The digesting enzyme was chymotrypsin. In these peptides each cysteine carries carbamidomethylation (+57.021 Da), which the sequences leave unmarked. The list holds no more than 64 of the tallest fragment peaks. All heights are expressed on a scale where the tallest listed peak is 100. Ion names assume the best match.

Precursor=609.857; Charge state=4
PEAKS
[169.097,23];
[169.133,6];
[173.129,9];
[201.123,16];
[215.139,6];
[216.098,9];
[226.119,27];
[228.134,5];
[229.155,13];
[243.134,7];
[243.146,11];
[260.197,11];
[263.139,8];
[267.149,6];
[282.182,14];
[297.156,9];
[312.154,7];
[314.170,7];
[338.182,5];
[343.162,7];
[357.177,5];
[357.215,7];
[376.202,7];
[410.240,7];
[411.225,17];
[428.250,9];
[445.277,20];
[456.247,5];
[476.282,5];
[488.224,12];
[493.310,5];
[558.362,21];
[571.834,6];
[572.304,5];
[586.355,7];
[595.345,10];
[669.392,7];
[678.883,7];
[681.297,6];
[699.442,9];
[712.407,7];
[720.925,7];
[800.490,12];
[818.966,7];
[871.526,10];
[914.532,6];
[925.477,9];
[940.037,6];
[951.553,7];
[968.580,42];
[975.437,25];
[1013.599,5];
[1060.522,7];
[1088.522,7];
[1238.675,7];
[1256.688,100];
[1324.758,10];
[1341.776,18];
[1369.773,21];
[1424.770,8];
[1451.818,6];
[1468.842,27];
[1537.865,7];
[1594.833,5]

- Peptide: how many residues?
  Residues: 22.

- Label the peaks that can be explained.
  260.197: y2 +KL, 445.277: y4 +AN, 558.362: y5 +L, 800.490: y7 +LE, 871.526: y8 +A, 968.580: y9 +P, 712.407: y13^2, 201.123: b2 +LS, 586.355: b5 +EKK, 699.442: b6 +I, 914.532: b8 +SQ, 1013.599: b9 +V, 1256.688: b11 +QD, 1369.773: b12 +I, 1468.842: b13 +V, 818.966: b15^2 +PA, 940.037: b17^2 +LE, 357.215: y3-NH3, 428.250: y4-NH3, 669.392: y6-H2O, 951.553: y9-NH3, 476.282: y9-NH3^2, 312.154: b3-H2O, 1238.675: b11-H2O, 1451.818: b13-NH3, 173.129: a2, 1341.776: a12, 169.097: int PA, 215.139: int LE-CO, 216.098: int SQ, 228.134: int QV, 243.134: int LE, 243.146: int NK, 282.182: int PAL, 314.170: int ALE, 343.162: int VQD, 357.177: int QDI, 411.225: int PALE, 456.247: int VQDI, 595.345: int PALELA

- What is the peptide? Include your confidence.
  LSEKKISQVQDIVPALELANKL
Conf.: almost certain, 99%

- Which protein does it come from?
  Chaperonin homolog Hsp-60, mitochondrial (hsp-60, P50140), residues 237 to 258; it is shared, with other genes numbering 1.